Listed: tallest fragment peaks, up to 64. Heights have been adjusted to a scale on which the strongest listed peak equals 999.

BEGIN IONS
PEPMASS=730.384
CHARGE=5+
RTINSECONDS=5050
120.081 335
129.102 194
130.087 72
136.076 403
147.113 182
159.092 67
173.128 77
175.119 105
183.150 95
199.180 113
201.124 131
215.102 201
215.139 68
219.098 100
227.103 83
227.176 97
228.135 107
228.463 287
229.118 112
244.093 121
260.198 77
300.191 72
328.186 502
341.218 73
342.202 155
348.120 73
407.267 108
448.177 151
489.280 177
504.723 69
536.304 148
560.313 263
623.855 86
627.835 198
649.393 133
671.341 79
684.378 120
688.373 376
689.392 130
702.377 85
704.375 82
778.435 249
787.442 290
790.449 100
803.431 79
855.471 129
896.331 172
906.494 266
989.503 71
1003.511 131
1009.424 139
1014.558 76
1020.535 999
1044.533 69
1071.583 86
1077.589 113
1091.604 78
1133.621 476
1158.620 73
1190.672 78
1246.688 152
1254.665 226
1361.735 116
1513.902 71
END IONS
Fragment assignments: 147.113 is y1, 1077.589 is y9, 1190.672 is y10, 1513.902 is y13, 1091.604 is y19²⁺, 803.431 is y21³⁺, 129.102 is y1-H2O, 130.087 is y1-NH3, 1246.688 is y22-NH3²⁺, 896.331 is b9-NH3, 448.177 is b9-H2O²⁺, 1009.424 is b10-NH3, 504.723 is b10-H2O²⁺, 120.081 is imm F
Hits:
1. QSSDSHGVDILTPESPIFHSPILLEENGLFLKK (prob. 60%)
2. anything else (prob. 40%)
Measured neutral mass: 3646.884 Da

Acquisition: The sample was taken from Homo sapiens. Recorded for this sample: strain: HEK-293T; material: nuclear extract; extract: mNeonGreen-Trap immunoprecipitation. Protease for the digest: trypsin. Which instrument and fragmentation? Orbitrap Exploris 480 and HCD.